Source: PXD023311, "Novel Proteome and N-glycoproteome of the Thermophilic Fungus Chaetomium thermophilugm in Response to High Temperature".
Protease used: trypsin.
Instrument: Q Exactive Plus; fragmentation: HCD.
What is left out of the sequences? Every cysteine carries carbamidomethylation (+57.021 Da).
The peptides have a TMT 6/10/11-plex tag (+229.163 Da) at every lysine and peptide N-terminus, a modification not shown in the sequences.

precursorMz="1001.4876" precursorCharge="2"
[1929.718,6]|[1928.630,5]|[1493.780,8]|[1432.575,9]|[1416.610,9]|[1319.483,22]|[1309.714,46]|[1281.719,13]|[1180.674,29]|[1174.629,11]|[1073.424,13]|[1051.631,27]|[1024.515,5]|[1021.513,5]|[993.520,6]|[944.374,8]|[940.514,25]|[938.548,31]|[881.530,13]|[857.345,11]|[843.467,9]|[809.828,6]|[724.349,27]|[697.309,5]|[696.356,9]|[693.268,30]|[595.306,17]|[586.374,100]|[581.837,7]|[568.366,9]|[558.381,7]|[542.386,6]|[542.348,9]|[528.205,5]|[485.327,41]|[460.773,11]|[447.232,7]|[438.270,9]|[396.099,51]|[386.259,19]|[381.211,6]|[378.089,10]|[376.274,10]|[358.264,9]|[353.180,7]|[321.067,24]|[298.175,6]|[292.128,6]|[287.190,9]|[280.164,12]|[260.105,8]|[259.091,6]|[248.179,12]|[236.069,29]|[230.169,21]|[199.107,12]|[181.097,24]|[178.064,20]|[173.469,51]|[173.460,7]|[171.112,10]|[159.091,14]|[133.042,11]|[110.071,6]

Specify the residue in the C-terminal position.
That is glycine (G).

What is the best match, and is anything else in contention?
GVVTPPTGIEEPTVCCG, probability 0.90

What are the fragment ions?
y2 at 236.069, y3 at 396.099, y6 at 693.268, y13 at 1416.610, b1 at 287.190, b2 at 386.259, b3 at 485.327, b4 at 586.374, b7 at 881.530, b8 at 938.548, b9 at 1051.631, b10 at 1180.674, b11 at 1309.714, y3-H2O at 378.089, b4-H2O at 568.366, a2 at 358.264, a4 at 558.381, a11 at 1281.719, internal GI at 171.112, internal TP-H2O at 181.097, internal TP at 199.107, internal EE at 259.091, internal VC at 260.105, internal VTP-H2O at 280.164, internal VTP at 298.175, internal CC at 321.067, internal PPTG at 353.180, internal PPTGIE at 595.306, imm C(cam) at 133.042, whole tag at 230.169

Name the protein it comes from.
Copper transport protein (CTHT_0003850, G0RZR0, Chaetomium thermophilum), residues 185 to 201.

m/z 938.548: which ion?
m/z 938.548 corresponds to b8, i.e. the first 8 residues (GVVTPPTG), charge 1+.

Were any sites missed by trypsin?
None.

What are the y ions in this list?
y2, y3, y6 and y13.